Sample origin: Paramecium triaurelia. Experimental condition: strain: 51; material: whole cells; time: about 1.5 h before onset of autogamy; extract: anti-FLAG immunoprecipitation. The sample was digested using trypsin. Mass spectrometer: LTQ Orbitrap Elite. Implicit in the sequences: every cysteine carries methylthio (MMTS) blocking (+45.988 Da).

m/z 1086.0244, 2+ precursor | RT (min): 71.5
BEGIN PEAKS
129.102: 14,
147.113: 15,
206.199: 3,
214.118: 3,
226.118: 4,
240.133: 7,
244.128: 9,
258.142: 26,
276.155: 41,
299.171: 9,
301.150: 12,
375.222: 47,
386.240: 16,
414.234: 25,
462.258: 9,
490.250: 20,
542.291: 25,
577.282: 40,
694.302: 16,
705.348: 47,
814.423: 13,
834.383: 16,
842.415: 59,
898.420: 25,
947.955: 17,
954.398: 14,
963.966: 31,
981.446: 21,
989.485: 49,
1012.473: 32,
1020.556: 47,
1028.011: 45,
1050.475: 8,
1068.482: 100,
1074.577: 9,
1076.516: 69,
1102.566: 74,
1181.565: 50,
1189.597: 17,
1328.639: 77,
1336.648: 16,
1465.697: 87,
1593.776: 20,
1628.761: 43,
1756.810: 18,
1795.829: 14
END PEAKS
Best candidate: DKGIQYHFISFQESDVEK isolated at M+1
Est. probability: 0.99
Mods: none
Matched intensity: 91%
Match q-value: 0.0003
Protein match: Uncharacterized protein (POCTA_138.1.T0030431, A0A8S1RZB4)
Position in protein: 5724-5741
Order not shown by the fragments: Q12-E13
Ion assignments: {"y1-H2O+": 129.10, "y1+": 147.11, "b2-H2O+": 226.12, "b2+": 244.13, "y2-H2O+": 258.14, "y2+": 276.16, "GIQ internal": 299.17, "b3+": 301.15, "y3+": 375.22, "a4+": 386.24, "b4+": 414.23, "y4+": 490.25, "b5+": 542.29, "y5+": 577.28, "b6+": 705.35, "a7+": 814.42, "y7+": 834.38, "b7+": 842.42, "b15++": 898.42, "b16++": 947.96, "y16++": 963.97, "y8+": 981.45, "b8+": 989.49, "b17++": 1012.47, "y17++": 1028.01, "y9-H2O+": 1050.48, "y9+": 1068.48, "a9+": 1074.58, "precursor-H2O++": 1076.52, "b9+": 1102.57, "y10+": 1181.57, "b10+": 1189.60, "y11+": 1328.64, "y12+": 1465.70, "b13+": 1593.78, "y13+": 1628.76, "y14+": 1756.81, "b15+": 1795.83}